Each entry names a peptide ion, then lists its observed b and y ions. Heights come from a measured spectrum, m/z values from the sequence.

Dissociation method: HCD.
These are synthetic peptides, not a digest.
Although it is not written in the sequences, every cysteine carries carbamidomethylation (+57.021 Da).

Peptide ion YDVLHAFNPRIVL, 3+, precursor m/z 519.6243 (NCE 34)
[
* 132.102=190 <y1>
* 231.170=50 <y2>
* 279.098=360 <b2>
* 299.208=30 <y5(2+)>
* 314.658=110 <b5(2+)>
* 350.177=60 <b6(2+)>
* 378.166=120 <b3>
* 491.250=20 <b4>
* 500.355=40 <y4>
* 533.811=999 <y9(2+)>
* 590.353=180 <y10(2+)>
* 597.408=639 <y5>
* 607.309=200 <b10(2+)>
* 628.309=50 <b5>
* 639.888=140 <y11(2+)>
* 663.851=70 <b11(2+)>
* 697.401=450 <y12(2+)>
* 699.346=80 <b6>
* 711.451=290 <y6>
* 713.385=50 <b12(2+)>
* 846.414=30 <b7>
* 858.520=529 <y7>
* 929.557=769 <y8>
* 960.457=20 <b8>
* 1066.616=240 <y9>
* 1179.700=30 <y10>
]

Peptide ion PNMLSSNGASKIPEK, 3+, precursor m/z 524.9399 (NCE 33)
[
* 147.113=340 <y1>
* 212.103=689 <b2>
* 276.155=70 <y2>
* 307.697=20 <y5(2+)>
* 343.143=300 <b3>
* 351.213=60 <y6(2+)>
* 373.208=999 <y3>
* 386.732=40 <y7(2+)>
* 415.243=80 <y8(2+)>
* 456.228=120 <b4>
* 472.264=80 <y9(2+)>
* 486.292=180 <y4>
* 515.780=140 <y10(2+)>
* 543.260=60 <b5>
* 544.264=20 <b11(2+)>
* 559.296=460 <y11(2+)>
* 600.806=20 <b12(2+)>
* 614.387=50 <y5>
* 615.838=210 <y12(2+)>
* 630.292=40 <b6>
* 649.332=10 <b13(2+)>
* 681.358=200 <y13(2+)>
* 701.419=250 <y6>
* 738.380=180 <y14(2+)>
* 772.456=70 <y7>
* 801.356=30 <b8>
* 829.478=130 <y8>
* 872.393=20 <b9>
* 943.521=60 <y9>
* 959.425=10 <b10>
* 1030.553=50 <y10>
* 1087.520=20 <b11>
* 1117.585=130 <y11>
* 1230.669=30 <y12>
]

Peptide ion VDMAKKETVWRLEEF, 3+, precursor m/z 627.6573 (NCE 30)
[
* 166.086=999 <y1>
* 215.103=491 <b2>
* 295.129=48 <y2>
* 346.143=111 <b3>
* 401.710=32 <b7(2+)>
* 417.180=63 <b4>
* 452.234=48 <b8(2+)>
* 501.768=32 <b9(2+)>
* 537.255=32 <y4>
* 545.275=32 <b5>
* 668.848=79 <y10(2+)>
* 672.858=95 <b11(2+)>
* 673.370=95 <b6>
* 693.357=143 <y5>
* 729.400=48 <b12(2+)>
* 732.896=174 <y11(2+)>
* 768.414=222 <y12(2+)>
* 793.922=285 <b13(2+)>
* 802.413=32 <b7>
* 833.935=507 <y13(2+)>
* 858.443=507 <b14(2+)>
* 879.436=571 <y6>
* 891.448=761 <y14(2+)>
* 978.504=127 <y7>
* 1079.552=111 <y8>
* 1208.595=111 <y9>
* 1336.690=95 <y10>
]

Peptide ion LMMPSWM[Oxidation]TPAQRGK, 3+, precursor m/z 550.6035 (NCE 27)
[
* 147.113=30 <y1>
* 245.132=360 <b2>
* 328.696=10 <y6(2+)>
* 376.172=20 <b3>
* 488.294=10 <y4>
* 545.777=60 <y9(2+)>
* 589.293=80 <y10(2+)>
* 637.819=999 <y11(2+)>
* 656.384=100 <y6>
* 703.339=689 <y12(2+)>
* 757.432=50 <y7>
* 768.860=150 <y13(2+)>
* 904.467=30 <y8>
* 1177.578=10 <y10>
* 1274.631=10 <y11>
]

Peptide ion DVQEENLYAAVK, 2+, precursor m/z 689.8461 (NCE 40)
[
* 147.113=999 <y1>
* 215.103=714 <b2>
* 246.181=619 <y2>
* 317.218=714 <y3>
* 343.161=238 <b3>
* 388.255=999 <y4>
* 472.204=95 <b4>
* 551.319=666 <y5>
* 664.403=190 <y6>
* 715.289=95 <b6>
* 778.446=238 <y7>
* 907.488=238 <y8>
* 1036.531=190 <y9>
]

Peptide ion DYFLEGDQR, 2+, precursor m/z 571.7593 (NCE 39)
[
* 175.119=110 <y1>
* 279.098=400 <b2>
* 303.178=999 <y2>
* 418.204=20 <y3>
* 426.166=60 <b3>
* 475.226=240 <y4>
* 604.269=400 <y5>
* 717.353=370 <y6>
* 864.421=230 <y7>
]

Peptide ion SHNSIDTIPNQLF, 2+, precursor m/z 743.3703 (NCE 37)
[
* 166.086=422 <y1>
* 225.098=999 <b2>
* 279.170=178 <y2>
* 339.141=422 <b3>
* 378.170=44 <b7(2+)>
* 426.173=466 <b4>
* 539.257=377 <b5>
* 540.259=67 <b10(2+)>
* 604.289=67 <b11(2+)>
* 618.325=200 <y5>
* 654.284=422 <b6>
* 755.332=533 <b7>
* 868.416=733 <b8>
* 1079.512=67 <b10>
]

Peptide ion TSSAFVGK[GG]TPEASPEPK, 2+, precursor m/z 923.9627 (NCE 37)
[
* 147.113=90 <y1>
* 189.087=140 <b2>
* 244.166=999 <y2>
* 276.119=90 <b3>
* 347.156=160 <b4>
* 470.261=529 <y4>
* 494.225=100 <b5>
* 557.293=340 <y5>
* 610.301=50 <b11(2+)>
* 628.330=230 <y6>
* 757.373=70 <y7>
* 854.425=829 <y8>
* 955.473=340 <y9>
* 993.500=40 <b9>
* 1197.611=110 <y10>
* 1254.632=430 <y11>
* 1353.701=130 <y12>
* 1500.769=40 <y13>
]

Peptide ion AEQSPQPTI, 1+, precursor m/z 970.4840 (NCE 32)
[
* 201.087=80 <b2>
* 233.150=110 <y2>
* 329.146=150 <b3>
* 330.202=999 <y3>
* 416.178=290 <b4>
* 458.261=30 <y4>
* 513.230=60 <b5>
* 555.314=290 <y5>
* 641.289=110 <b6>
* 642.346=70 <y6>
]

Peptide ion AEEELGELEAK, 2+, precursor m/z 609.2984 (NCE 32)
[
* 147.113=140 <y1>
* 201.087=759 <b2>
* 218.150=310 <y2>
* 330.130=180 <b3>
* 347.193=170 <y3>
* 380.216=70 <y7(2+)>
* 459.172=120 <b4>
* 460.277=220 <y4>
* 572.256=20 <b5>
* 589.319=100 <y5>
* 646.341=999 <y6>
* 759.425=579 <y7>
* 888.467=340 <y8>
* 1017.510=529 <y9>
* 1146.552=30 <y10>
]

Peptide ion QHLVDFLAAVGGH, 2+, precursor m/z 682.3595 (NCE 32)
[
* 156.077=959 <y1>
* 213.098=410 <y2>
* 266.125=440 <b2>
* 270.120=999 <y3>
* 369.188=460 <y4>
* 379.209=400 <b3>
* 440.225=370 <y5>
* 462.751=30 <b8(2+)>
* 478.277=40 <b4>
* 511.262=360 <y6>
* 618.330=160 <y12(2+)>
* 624.346=190 <y7>
* 740.373=60 <b6>
* 771.415=200 <y8>
* 853.457=50 <b7>
* 886.442=380 <y9>
* 924.494=70 <b8>
* 985.510=380 <y10>
* 995.531=80 <b9>
* 1098.594=340 <y11>
]

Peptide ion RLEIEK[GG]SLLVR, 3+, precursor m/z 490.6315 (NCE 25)
[
* 175.119=120 <y1>
* 250.681=30 <y4(2+)>
* 274.187=170 <y2>
* 387.271=460 <y3>
* 399.235=190 <b3>
* 415.266=250 <y6(2+)>
* 442.253=270 <b6(2+)>
* 479.788=70 <y7(2+)>
* 485.769=100 <b7(2+)>
* 500.355=430 <y4>
* 512.319=330 <b4>
* 536.330=60 <y8(2+)>
* 542.311=60 <b8(2+)>
* 587.388=999 <y5>
* 598.854=70 <b9(2+)>
* 641.362=460 <b5>
* 648.388=30 <b10(2+)>
* 829.525=100 <y6>
* 883.500=50 <b6>
* 970.532=30 <b7>
]

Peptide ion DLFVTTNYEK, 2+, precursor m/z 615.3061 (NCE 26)
[
* 147.113=30 <y1>
* 229.118=519 <b2>
* 276.155=30 <y2>
* 376.187=440 <b3>
* 439.219=30 <y3>
* 475.255=60 <b4>
* 501.251=100 <y8(2+)>
* 553.262=50 <y4>
* 576.303=20 <b5>
* 654.309=160 <y5>
* 755.357=999 <y6>
* 854.425=669 <y7>
* 1001.494=519 <y8>
]